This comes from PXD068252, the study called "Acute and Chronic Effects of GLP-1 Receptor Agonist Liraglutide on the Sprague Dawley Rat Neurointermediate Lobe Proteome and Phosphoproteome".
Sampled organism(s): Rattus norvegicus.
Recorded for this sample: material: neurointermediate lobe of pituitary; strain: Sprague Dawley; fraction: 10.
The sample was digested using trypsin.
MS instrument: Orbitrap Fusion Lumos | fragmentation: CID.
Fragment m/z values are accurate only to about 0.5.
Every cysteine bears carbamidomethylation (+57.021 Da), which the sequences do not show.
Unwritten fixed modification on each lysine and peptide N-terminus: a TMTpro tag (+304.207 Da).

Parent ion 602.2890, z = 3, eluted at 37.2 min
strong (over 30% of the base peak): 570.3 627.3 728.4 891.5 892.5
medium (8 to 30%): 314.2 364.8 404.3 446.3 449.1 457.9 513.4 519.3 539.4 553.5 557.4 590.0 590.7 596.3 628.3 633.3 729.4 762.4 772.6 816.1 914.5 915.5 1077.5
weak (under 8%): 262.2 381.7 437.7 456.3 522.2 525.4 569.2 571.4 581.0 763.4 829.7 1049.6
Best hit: VDNEEWTGGGGHSR 0.99
Cleavages seen: 12 of 13 | Species: Rattus norvegicus
Peak assignments: 262.2: y2; 314.2: y7++; 364.8: y8++; 381.7: b4++; 404.3: b1; 446.3: b5++; 456.3: y4; 457.9: y9++; 513.4: y5; 519.3: b2; 522.2: y10++; 539.4: b6++; 570.3: y6; 571.4: y6 M+1; 581.0: b7-H2O++; 590.0: b7++; 596.3: precursor-H2O+++; 627.3: y7; 628.3: y7 M+1; 633.3: b3; 728.4: y8; 729.4: y8 M+1; 762.4: b4; 772.6: b12++; 816.1: b13++; 891.5: b5; 892.5: b5 M+1; 914.5: y9; 915.5: y9 M+1; 1049.6: a6; 1077.5: b6